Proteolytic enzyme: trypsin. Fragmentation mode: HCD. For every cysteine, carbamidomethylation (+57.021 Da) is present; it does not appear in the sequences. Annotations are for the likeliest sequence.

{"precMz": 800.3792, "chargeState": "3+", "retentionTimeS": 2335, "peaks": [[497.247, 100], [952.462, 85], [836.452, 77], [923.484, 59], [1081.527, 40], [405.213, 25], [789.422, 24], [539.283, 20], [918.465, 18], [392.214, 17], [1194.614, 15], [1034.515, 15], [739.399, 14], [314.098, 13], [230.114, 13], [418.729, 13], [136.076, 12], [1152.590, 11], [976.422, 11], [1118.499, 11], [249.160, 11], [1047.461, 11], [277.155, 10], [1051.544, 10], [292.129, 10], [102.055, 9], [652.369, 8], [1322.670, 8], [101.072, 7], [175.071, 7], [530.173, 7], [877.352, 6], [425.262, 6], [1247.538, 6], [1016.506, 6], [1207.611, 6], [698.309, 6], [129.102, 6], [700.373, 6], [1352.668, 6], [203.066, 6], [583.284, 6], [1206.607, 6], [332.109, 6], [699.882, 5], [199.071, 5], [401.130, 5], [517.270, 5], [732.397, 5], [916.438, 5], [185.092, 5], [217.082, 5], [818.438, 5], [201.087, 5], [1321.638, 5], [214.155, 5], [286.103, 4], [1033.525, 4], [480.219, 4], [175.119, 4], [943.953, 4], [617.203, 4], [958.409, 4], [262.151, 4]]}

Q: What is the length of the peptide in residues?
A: Residue count: 23.

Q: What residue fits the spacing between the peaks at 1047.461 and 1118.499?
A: A residue mass of 71.037, that of alanine (A), matches the observed gap of 71.038.

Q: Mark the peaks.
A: y_4 = 392.214, y_5 +F = 539.283, y_6 +L = 652.369, y_7 +S = 739.399, y_8 +P = 836.452, y_8++ = 418.729, y_9 +S = 923.484, y_10 +Q = 1051.544, y_11 +T = 1152.590, y_13 +AE = 1352.668, y_20++ = 1034.515, b_2 +N(deam)S = 203.066, b_3 +E = 332.109, b_8 = 877.352, b_9 +V = 976.422, b_10 +A = 1047.461, b_11 +A = 1118.499, b_12 +E = 1247.538, y_1-H2O = 129.102, y_8-H2O = 818.438, y_10-H2O = 1033.525, y_10-H2O++ = 517.270, b_3-H2O = 314.098, b_4-H2O = 401.130, b_5-H2O = 530.173, b_6-H2O = 617.203, b_9-H2O = 958.409, a_2 = 175.071, int SP = 185.092, int SE-H2O = 199.071, int AE = 201.087, int SE = 217.082, int TQ = 230.114, int FGS = 292.129, int SLFG = 405.213, Imm-Q = 101.072, Imm-E = 102.055

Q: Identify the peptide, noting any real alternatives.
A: N(deam)SESESNKVAAETQSPSLFGSTK
Assignment confidence: 98%

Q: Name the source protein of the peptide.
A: Nuclear pore complex protein Nup50 (NUP50, Q9UKX7, Homo sapiens), residues 207 to 229.